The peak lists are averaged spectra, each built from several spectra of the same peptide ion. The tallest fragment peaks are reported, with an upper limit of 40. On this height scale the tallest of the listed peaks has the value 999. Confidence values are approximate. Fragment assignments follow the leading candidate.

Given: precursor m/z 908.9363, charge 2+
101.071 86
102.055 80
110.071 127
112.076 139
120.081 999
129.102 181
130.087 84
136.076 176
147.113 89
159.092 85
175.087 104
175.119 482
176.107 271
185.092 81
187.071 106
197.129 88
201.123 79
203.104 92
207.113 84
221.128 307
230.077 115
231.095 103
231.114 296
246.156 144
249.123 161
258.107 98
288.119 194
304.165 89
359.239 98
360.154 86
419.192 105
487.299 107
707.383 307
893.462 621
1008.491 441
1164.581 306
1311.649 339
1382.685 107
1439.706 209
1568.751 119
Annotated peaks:
- 175.119: y1 +R
- 246.156: y2 +A
- 359.239: y3 +L
- 487.299: y4 +Q
- 707.383: y6 +GY
- 893.462: y7 +W
- 1008.491: y8 +D
- 1164.581: y9 +K[Formyl]
- 1311.649: y10 +F
- 1382.685: y11 +A
- 1439.706: y12 +G
- 1568.751: y13 +E
- 249.123: b2 +FT
- 231.114: b2-H2O
- 360.154: b3-H2O
- 221.128: a2
- 187.071: EG internal
- 203.104: TE-CO internal
- 231.095: TE internal
- 258.107: EGA internal
- 288.119: TEG internal
- 304.165: FK[Formyl] internal
- 419.192: FK[Formyl]D internal
- 101.071: imm Q
- 102.055: imm E
- 120.081: imm F
- 136.076: imm Y
- 159.092: imm W
Rank 1: FTEGAFK[Formyl]DWGYQLAR
Match probability: 99%
Other possibilities: none in contention
Mods: formylation on K7; Chemical formula: C85H117N21O24; Calculated mass: 1815.8580 Da; Matched intensity: 81%; Bonds covered: 12 of 14; Source protein: Isocitrate dehydrogenase [NADP] (icd, P08200); Position in protein: 236-250; Order taken from the database: F1-T2, G10-Y11

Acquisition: The biological source of the sample is Escherichia coli. The experiment used HCD for fragmentation.